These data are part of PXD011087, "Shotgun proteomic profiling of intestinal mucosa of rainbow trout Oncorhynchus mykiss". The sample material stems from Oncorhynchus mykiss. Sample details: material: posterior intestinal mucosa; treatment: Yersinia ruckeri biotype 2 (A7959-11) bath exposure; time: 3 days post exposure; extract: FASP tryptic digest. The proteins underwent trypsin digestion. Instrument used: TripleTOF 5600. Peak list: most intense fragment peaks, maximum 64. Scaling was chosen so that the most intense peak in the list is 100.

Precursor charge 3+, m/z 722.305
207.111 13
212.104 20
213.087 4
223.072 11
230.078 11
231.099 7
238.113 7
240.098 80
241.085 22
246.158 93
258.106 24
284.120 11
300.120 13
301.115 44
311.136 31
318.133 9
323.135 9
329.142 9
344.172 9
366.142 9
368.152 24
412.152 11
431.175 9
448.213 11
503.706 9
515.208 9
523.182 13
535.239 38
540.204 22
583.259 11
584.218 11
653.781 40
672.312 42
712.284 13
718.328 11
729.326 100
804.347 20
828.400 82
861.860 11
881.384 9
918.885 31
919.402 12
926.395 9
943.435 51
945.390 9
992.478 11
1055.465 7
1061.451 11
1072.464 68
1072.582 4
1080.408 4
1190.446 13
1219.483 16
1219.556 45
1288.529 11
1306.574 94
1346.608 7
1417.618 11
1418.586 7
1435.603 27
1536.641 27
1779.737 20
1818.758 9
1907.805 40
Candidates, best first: {"EQAGGDATESFEDVGHSSDAR": 0.99}
Mods: none; Theoretical neutral mass: 2163.8941 Da; Share of listed intensity explained: 80%; Backbone bonds with an ion: 17 of 20; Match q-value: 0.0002; Stretches of unproven order: E1-Q2, S18-D19, A20-R21
Identified fragments:
y2: 246.158
y4: 448.213
y5: 535.239
y6: 672.312
y7: 729.326
y8: 828.400
y9: 943.435
y10: 1072.464
y11: 1219.556
y12: 1306.574
y12(2+): 653.781
y13: 1435.603
y14: 1536.641
y15(2+): 804.347
y16(2+): 861.860
y17: 1779.737
y18(2+): 918.885
y19: 1907.805
b2: 258.106
b3: 329.142
y9-NH3: 926.395
y13-H2O: 1417.618
y17-H2O(2+): 881.384
y18-H2O: 1818.758
y19-H2O(2+): 945.390
b2-H2O: 240.098
b2-NH3: 241.085
b3-H2O: 311.136
b4-H2O: 368.152
b6-H2O: 540.204
b8-H2O: 712.284
b14-H2O: 1418.586
TE-H2O internal: 213.087
GGD internal: 230.078
TE internal: 231.099
AGGD internal: 301.115